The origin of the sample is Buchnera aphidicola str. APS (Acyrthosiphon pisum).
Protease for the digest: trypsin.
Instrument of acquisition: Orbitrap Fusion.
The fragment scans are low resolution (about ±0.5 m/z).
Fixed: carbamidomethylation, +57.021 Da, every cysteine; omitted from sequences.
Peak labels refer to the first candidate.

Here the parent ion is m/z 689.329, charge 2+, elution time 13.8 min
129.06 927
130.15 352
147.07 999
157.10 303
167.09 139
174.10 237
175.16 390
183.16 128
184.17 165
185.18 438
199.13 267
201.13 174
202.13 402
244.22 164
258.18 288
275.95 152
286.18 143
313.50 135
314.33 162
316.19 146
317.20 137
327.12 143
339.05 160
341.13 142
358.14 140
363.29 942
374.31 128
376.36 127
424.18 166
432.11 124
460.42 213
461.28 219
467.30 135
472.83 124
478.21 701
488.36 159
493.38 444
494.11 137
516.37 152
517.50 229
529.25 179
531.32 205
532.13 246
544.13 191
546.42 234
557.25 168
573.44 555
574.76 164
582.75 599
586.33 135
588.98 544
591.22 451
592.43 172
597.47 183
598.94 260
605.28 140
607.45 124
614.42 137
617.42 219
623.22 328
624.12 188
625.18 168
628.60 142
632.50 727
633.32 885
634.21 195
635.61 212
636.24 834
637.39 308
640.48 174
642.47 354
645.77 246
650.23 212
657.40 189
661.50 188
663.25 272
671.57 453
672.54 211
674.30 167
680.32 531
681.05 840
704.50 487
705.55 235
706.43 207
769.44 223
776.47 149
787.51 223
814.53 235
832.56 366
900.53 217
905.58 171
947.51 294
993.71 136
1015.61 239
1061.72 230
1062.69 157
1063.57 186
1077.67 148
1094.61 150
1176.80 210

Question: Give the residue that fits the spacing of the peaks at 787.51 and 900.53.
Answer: Spacing 113.02 -> leucine or isoleucine (L/I), residue mass 113.08.

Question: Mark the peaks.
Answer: [(147.07, "y1+ +K"), (363.29, "y3+ +SE"), (478.21, "y4+ +D"), (591.22, "y5+ +I"), (704.50, "y6+ +L"), (832.56, "y7+ +K"), (947.51, "y8+ +D"), (1061.72, "y9+ +N"), (531.32, "y9++"), (1176.80, "y10+ +D"), (588.98, "y10++"), (632.50, "y11++ +S"), (202.13, "b2+ +NS"), (674.30, "b6+"), (787.51, "b7+ +L"), (900.53, "b8+ +I"), (1015.61, "b9+ +D"), (129.06, "y1-H2O+"), (258.18, "y2-H2O+"), (461.28, "y4-NH3+"), (814.53, "y7-H2O+"), (184.17, "b2-H2O+"), (185.18, "b2-NH3+"), (529.25, "b5-NH3+"), (769.44, "b7-H2O+"), (174.10, "a2+"), (680.32, "precursor-H2O++"), (705.55, "y6+ iso1"), (1062.69, "y9+ iso1")]

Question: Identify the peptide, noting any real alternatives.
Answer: NSDNDKLIDSEK - secure